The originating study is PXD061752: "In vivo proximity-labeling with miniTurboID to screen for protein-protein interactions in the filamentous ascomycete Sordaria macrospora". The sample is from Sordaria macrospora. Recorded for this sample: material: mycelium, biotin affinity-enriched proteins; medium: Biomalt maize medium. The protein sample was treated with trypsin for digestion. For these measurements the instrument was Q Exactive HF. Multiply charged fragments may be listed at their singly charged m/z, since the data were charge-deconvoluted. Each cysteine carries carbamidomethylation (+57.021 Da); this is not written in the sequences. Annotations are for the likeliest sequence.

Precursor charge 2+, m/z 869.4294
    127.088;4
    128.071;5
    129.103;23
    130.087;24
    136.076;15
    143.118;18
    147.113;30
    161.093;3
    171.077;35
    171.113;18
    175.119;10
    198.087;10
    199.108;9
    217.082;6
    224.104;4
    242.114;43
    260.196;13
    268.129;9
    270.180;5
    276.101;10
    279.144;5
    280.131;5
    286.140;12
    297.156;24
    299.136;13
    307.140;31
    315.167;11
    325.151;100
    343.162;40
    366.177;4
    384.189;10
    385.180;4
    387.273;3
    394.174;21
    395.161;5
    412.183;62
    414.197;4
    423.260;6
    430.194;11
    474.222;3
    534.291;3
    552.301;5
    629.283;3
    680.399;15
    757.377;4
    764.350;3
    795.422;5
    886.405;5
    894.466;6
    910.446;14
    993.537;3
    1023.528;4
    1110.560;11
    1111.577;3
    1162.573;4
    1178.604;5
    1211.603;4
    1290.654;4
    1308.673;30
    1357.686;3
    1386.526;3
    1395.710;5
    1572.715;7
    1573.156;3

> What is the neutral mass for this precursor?
Multiplying (m/z − 1.00728) by 2 gives a neutral mass of 1736.844 Da.

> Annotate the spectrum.
y1 +K at 147.113; y2 +L at 260.196; y3 +Y at 423.260; y4 +E at 552.301; y5 +K at 680.399; y6 +D at 795.422; y7 +D at 910.446; y8 +I at 1023.528; y9 +S at 1110.560; y10 +T at 1211.603; y11 +P at 1308.673; y12 +S at 1395.710; b1 +(fo)-V at 128.071; b2 +N at 242.114; b3 +T at 343.162; b4 +S at 430.194; y1-H2O at 129.103; y1-NH3 at 130.087; y4-H2O at 534.291; y11-H2O at 1290.654; b2-H2O at 224.104; b3-H2O at 325.151; b4-H2O at 412.183; a3 at 315.167; PT-CO internal at 171.113; PT internal at 199.108; TSP-H2O internal at 268.129; TSP internal at 286.140; imm. Y at 136.076

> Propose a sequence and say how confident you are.
(fo)-VNTSPTSIDDKEYLK (prob. 90%)